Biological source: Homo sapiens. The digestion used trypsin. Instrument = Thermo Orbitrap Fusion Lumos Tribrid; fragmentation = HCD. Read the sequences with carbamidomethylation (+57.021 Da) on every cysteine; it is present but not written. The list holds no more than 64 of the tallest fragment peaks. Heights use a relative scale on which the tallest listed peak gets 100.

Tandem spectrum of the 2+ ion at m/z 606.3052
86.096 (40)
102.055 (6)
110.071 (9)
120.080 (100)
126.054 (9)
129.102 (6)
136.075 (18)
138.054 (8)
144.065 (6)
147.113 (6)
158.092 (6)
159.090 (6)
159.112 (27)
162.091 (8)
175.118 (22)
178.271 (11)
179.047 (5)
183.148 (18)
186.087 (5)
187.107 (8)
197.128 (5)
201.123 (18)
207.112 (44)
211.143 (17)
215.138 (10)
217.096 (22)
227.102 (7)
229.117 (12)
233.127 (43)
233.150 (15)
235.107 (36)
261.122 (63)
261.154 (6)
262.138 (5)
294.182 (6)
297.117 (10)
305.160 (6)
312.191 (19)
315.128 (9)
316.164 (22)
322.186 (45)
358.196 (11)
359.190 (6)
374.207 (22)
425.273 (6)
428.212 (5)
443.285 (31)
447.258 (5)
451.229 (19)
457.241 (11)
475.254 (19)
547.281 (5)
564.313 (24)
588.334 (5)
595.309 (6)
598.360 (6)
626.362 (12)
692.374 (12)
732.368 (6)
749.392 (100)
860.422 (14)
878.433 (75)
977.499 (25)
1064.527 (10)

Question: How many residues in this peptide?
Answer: It has 10 residues.

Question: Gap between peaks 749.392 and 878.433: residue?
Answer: Delta = 129.041; match: glutamate (E) (residue mass 129.043).

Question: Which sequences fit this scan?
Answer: FSVEGQLEFR - near certain

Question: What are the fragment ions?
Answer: 86.096: Imm-L/I; 102.055: Imm-E; 120.080: Imm-F; 158.092: y1-NH3; 159.112: internal SV-CO; 175.118: y1; 186.087: internal GQ; 187.107: internal SV; 201.123: internal VE-CO; 207.112: a2; 217.096: b2-H2O; 229.117: internal VE; 235.107: b2; 297.117: internal EGQ-H2O; 305.160: y2-NH3; 315.128: internal EGQ; 316.164: b3-H2O; 322.186: y2; 428.212: internal EGQL; 451.229: y3; 547.281: y4-NH3; 564.313: y4; 692.374: y5; 732.368: y6-NH3; 749.392: y6; 860.422: y7-H2O; 878.433: y7; 977.499: y8; 1064.527: y9

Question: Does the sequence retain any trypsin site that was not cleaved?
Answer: Zero.